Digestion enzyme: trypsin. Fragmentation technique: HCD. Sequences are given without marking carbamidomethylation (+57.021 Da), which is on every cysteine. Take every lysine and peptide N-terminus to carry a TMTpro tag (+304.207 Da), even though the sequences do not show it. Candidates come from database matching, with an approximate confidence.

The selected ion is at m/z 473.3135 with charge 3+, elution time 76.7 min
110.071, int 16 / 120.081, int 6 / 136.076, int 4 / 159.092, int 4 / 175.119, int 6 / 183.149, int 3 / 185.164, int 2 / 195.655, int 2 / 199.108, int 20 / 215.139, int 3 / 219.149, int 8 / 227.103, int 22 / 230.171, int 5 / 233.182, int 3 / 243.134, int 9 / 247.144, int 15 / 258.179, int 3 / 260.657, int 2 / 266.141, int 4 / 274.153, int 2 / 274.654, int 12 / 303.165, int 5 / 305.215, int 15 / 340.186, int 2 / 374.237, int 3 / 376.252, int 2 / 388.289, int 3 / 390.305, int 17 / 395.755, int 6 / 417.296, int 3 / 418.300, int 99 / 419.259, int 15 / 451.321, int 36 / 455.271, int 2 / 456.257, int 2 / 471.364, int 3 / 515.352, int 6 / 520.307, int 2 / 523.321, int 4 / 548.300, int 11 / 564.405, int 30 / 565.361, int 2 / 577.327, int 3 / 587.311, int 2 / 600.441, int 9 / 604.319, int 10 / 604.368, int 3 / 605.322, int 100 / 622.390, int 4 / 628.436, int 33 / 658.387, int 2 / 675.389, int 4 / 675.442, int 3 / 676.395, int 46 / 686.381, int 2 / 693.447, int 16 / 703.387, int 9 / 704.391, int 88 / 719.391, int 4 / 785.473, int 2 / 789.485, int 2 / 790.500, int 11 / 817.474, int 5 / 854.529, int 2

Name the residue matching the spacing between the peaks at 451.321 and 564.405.
Measured gap 113.084 versus residue mass 113.084: a match to leucine or isoleucine (L/I).

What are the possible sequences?
IPLPEIK
Chance of being right: 90%
Alternatives: IPLPELK, probability 5%
These differ only by I and L, which have the same mass.

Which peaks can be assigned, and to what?
418.300	b1
451.321	y1
628.436	b3
564.405	y2
390.305	a1
693.447	y3
305.215	tag ion
790.500	y4
600.441	a3
515.352	b2
395.755	y4(2+)
675.442	y3-H2O
854.529	b5
340.186	internal-LPE

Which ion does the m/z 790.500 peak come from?
The signal at m/z 790.500 corresponds to y4, namely the last 4 residues (PEIK), charge 1+.

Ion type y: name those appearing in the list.
y1, y2, y3 and y4.

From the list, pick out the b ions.
b1, b2, b3 and b5.